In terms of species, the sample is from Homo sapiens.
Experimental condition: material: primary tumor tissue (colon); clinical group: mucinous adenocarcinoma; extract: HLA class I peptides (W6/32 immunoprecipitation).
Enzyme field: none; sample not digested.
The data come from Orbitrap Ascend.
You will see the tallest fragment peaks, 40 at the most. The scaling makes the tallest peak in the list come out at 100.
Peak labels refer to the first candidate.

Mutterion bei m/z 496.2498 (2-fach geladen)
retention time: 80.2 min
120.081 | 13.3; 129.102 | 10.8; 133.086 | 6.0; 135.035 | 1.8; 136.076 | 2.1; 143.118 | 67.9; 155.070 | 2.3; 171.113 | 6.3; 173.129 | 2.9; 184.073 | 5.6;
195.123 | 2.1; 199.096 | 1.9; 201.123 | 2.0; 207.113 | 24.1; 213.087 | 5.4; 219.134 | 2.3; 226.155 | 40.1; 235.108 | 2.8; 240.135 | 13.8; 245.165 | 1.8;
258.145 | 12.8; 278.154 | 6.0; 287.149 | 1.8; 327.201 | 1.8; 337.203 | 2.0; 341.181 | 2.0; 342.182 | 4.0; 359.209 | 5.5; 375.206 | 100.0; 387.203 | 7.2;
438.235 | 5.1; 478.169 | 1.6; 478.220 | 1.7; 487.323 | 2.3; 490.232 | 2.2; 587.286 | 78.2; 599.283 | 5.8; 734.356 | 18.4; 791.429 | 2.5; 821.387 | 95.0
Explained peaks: 120.081 [immonium F], 143.118 [a2], 171.113 [b2], 173.129 [int. IS-CO], 201.123 [int. IS], 207.113 [int. SF-CO], 213.087 [int. PD], 226.155 [int. PK], 235.108 [int. SF], 240.135 [b3-H2O], 258.145 [b3], 278.154 [y2], 341.181 [int. DPK], 375.206 [y3], 387.203 [b4-H2O], 438.235 [int. PDPK], 490.232 [y4], 587.286 [y5], 599.283 [b6-H2O], 734.356 [y6], 821.387 [y7]
Possible sequences:
* GISFPDPKM	0.99
Mods: none | Elemental formula: C45H70N10O13S | Mass error: +0.6 ppm | Explained intensity: 90% | Cleavages seen: 6 of 8 | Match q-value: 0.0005 | Source protein: Threonine--tRNA ligase 1, cytoplasmic (TARS1, P26639) | Position in protein: 299-307 | Organism: Homo sapiens | Measured neutral mass: 990.485 Da | Residues the ladder does not order: G1-I2, K8-M9